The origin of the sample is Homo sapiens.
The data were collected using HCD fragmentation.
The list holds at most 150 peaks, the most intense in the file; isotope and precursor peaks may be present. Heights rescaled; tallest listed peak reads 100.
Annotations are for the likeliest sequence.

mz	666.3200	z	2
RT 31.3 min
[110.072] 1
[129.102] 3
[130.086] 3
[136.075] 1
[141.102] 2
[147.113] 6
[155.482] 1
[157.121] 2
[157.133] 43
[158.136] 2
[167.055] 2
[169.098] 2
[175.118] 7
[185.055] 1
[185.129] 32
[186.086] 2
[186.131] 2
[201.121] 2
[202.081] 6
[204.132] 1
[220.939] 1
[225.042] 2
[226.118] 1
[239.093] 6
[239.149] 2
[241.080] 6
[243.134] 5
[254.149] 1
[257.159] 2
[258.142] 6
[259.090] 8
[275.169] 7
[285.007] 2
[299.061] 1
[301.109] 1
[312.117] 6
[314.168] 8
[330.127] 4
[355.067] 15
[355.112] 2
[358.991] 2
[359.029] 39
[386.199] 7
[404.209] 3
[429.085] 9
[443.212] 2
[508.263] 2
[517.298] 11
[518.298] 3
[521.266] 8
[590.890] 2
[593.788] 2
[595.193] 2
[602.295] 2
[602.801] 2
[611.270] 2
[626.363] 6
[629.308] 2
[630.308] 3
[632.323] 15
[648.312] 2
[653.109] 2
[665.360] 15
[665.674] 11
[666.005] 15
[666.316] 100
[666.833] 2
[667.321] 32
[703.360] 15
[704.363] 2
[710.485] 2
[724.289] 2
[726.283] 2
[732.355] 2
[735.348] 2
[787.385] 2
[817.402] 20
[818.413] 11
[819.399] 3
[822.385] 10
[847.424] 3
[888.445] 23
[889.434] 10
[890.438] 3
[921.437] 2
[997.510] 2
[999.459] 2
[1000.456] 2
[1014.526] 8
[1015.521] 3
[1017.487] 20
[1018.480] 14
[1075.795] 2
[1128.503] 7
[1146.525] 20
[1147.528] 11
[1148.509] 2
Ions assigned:
mz,ion
129.10,y1-H2O
130.09,y1-NH3
147.11,y1
157.13,a2
158.14,a2 isotope
185.13,b2
186.09,internal-AN
186.13,b2 isotope
241.08,internal-EE-H2O
243.13,internal-LE
257.16,y2-H2O
258.14,y2-NH3
259.09,internal-EE
275.17,y2
312.12,internal-EEA-H2O
314.17,b3
330.13,internal-EEA
386.20,y3-H2O
404.21,y3
443.21,b4
517.30,y4
518.30,y4 isotope
611.27,b6-NH3
630.31,y11 2+
632.32,y5
703.36,y6
704.36,y6 isotope
817.40,y7
888.45,y8
999.46,y9-H2O
1000.46,y9-H2O isotope
1017.49,y9
1128.50,y10-H2O
1146.53,y10
1147.53,y10 isotope
First choice: ALEEANADLEQK via the M+1 peak
Probability: 90%
Modified residues: none | Elemental formula: C55H91N15O23 | Calculated mass: 1329.6412 Da | Bond coverage: 11 of 11